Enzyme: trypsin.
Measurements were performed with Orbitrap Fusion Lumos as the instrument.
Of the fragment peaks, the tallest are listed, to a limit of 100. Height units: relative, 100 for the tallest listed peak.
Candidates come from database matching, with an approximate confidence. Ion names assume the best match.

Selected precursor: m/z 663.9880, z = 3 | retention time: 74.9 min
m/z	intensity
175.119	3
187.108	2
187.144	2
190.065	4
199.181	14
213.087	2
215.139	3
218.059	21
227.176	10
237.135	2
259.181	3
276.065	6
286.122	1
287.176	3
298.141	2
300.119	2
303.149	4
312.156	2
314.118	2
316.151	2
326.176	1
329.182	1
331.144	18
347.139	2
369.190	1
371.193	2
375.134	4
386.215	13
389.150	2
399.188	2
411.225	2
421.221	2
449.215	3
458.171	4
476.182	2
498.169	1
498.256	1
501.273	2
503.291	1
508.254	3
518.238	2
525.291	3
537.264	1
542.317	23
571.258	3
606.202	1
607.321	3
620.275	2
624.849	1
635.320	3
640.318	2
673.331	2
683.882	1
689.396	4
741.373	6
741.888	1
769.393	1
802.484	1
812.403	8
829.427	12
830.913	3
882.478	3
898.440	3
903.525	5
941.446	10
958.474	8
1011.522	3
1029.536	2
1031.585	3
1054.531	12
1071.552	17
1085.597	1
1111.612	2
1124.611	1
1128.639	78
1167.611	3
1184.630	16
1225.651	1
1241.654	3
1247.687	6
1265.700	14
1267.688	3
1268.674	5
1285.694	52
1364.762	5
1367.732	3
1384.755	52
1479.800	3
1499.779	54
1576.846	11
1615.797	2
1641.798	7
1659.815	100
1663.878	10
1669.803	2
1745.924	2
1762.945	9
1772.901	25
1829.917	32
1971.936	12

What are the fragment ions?
175.119 [y1 +R] | 386.215 [y4 +PGG] | 542.317 [y5 +R] | 829.427 [y8 +ATD] | 958.474 [y9 +E] | 1071.552 [y10 +L] | 1184.630 [y11 +I] | 1285.694 [y12 +T] | 1384.755 [y13 +V] | 1499.779 [y14 +D] | 1659.815 [y15 +C[Carbamidomethyl]] | 1772.901 [y16 +L] | 1829.917 [y17 +G] | 218.059 [b2 +C[Carbamidomethyl]G] | 331.144 [b3 +L] | 606.202 [b5 +C[Carbamidomethyl]D] | 369.190 [y4-17] | 525.291 [y5-17] | 640.318 [y6-17] | 812.403 [y8-17] | 941.446 [y9-17] | 1054.531 [y10-17] | 1167.611 [y11-17] | 1267.688 [y12-18] | 1367.732 [y13-17] | 683.882 [y13-18(2+)] | 741.888 [y14-17(2+)] | 1641.798 [y15-18] | 190.065 [a2] | 303.149 [a3] | 187.144 [internal TI-28] | 199.181 [internal IL-28] | 215.139 [internal TI] | 227.176 [internal IL] | 276.065 [internal C[Carbamidomethyl]D] | 298.141 [internal DVT-18] | 316.151 [internal DVT] | 375.134 [internal C[Carbamidomethyl]DV] | 389.150 [internal LC[Carbamidomethyl]D] | 476.182 [internal C[Carbamidomethyl]DVT]

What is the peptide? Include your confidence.
* C[Carbamidomethyl]GLC[Carbamidomethyl]DVTILEATDRPGGR - very strong

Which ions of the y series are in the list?
y1, y4, y5, y8, y9, y10, y11, y12, y13, y14, y15, y16 and y17.